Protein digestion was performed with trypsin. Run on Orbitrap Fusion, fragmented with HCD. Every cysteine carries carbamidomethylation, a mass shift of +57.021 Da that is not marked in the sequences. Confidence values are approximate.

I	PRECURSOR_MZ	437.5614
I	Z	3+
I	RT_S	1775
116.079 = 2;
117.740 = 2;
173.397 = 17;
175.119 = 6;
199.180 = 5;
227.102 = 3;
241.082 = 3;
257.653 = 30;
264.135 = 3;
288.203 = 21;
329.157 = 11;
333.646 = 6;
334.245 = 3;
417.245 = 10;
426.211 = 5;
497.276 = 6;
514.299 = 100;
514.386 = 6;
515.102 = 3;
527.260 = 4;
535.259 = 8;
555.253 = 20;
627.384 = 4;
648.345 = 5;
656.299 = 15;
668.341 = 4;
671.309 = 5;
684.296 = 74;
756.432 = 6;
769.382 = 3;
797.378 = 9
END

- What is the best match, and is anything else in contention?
  GRDPEELPELR
Assignment confidence: confident, 99%
Not ruled out: none close

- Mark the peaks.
  175.119: y1; 288.203: y2; 417.245: y3; 514.299: y4; 257.653: y4²⁺; 627.384: y5; 756.432: y6; 329.157: b3; 426.211: b4; 555.253: b5; 684.296: b6; 797.378: b7; 497.276: y4-NH3; 333.646: b6-H2O²⁺; 527.260: a5; 656.299: a6; 769.382: a7; 227.102: PE internal

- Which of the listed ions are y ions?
  y1, y2, y3, y4, y5 and y6.